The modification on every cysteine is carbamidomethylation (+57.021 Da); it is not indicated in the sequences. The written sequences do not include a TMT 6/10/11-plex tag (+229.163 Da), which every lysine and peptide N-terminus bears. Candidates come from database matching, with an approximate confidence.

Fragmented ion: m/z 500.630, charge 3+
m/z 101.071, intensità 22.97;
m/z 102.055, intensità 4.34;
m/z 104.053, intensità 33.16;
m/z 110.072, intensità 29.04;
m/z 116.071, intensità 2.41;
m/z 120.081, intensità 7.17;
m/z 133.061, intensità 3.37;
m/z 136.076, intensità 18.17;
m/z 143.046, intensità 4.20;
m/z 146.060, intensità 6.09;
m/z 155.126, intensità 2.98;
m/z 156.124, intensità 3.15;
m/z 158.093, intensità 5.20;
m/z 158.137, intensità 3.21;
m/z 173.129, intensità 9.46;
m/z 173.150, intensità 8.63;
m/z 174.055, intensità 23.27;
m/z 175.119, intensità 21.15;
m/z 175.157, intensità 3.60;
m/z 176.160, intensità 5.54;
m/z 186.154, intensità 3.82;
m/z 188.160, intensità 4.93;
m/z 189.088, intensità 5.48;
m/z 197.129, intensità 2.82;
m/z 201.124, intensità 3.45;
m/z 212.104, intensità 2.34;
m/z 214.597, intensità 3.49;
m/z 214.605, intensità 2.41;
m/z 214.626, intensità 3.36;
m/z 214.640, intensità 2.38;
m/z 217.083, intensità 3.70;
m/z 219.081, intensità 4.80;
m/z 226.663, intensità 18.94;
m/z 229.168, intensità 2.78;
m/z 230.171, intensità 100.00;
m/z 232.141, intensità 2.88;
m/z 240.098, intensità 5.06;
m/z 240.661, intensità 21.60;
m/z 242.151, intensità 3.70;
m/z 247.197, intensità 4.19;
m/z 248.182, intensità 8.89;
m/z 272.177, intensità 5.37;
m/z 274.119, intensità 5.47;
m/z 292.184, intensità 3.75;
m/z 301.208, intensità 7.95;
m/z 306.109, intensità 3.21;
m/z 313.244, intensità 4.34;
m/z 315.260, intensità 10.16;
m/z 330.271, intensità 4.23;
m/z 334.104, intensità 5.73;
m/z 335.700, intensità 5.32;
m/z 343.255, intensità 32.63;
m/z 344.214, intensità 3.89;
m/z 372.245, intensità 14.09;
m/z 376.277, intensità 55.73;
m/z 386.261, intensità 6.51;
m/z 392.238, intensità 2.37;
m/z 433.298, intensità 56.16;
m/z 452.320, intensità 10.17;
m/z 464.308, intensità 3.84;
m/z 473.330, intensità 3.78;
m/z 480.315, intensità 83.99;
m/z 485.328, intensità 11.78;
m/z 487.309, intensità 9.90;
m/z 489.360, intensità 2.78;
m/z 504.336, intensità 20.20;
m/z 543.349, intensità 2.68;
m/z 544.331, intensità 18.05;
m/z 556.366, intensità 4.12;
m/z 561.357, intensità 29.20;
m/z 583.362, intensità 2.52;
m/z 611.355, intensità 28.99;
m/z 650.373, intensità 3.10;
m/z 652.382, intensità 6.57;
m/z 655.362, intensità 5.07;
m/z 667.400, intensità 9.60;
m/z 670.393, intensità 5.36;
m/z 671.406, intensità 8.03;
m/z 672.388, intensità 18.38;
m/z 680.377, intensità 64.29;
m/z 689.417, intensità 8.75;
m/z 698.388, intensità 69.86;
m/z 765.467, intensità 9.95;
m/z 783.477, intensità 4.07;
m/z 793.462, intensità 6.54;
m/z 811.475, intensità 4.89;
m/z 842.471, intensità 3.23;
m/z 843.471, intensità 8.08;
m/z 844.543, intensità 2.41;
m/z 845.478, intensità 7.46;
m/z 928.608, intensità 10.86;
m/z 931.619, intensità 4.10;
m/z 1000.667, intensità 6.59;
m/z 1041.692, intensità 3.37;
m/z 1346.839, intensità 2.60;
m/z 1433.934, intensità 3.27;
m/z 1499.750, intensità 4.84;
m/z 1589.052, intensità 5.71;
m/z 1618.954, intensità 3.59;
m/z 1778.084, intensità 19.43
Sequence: LHMSLQQGK
Conf.: 0.99
Modifications: only the fixed ones
Matched intensity: 63%
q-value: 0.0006
Protein: BAR/IMD domain-containing adapter protein 2 (BAIAP2, Q9UQB8)
Residues: 443-451
Measured neutral mass: 1498.868 Da
Residues whose order the peaks leave open: none
Fragment ions: 230.171 -> intact tag, 480.315 -> b2, 698.388 -> b4, 680.377 -> b4-H2O, 433.298 -> y2, 376.277 -> y1, 104.053 -> immonium M, 343.255 -> b1, 561.357 -> y3, 110.072 -> immonium H, 611.355 -> b3, 101.071 -> immonium Q, 240.661 -> b2^2, 672.388 -> y4-NH3, 544.331 -> y3-NH3, 452.320 -> a2, 315.260 -> a1, 173.129 -> internal SL-CO, 689.417 -> y4, 671.406 -> y4-H2O, 793.462 -> b5-H2O, 670.393 -> a4, 811.475 -> b5, 219.081 -> internal MS, 783.477 -> a5, 242.151 -> internal LQ, 201.124 -> internal SL, 543.349 -> y3-H2O, 583.362 -> a3

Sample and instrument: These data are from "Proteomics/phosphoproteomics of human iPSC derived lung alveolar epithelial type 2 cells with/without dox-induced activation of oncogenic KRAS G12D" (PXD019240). organism=Homo sapiens. Conditions of this sample: strain: iPSC line with NKX2-1 GFP and SFTPC tdTomato reporters; material: iPSC-derived alveolar epithelial type 2 cells; genotype: doxycycline-inducible KRAS G12D in AAVS1; extract: whole proteome; tmt mix: doxycycline vs vehicle. The proteins were cleaved with trypsin. Acquisition was done on Q Exactive HF-X. Charge deconvolution was applied to those fragments whose charge was readable.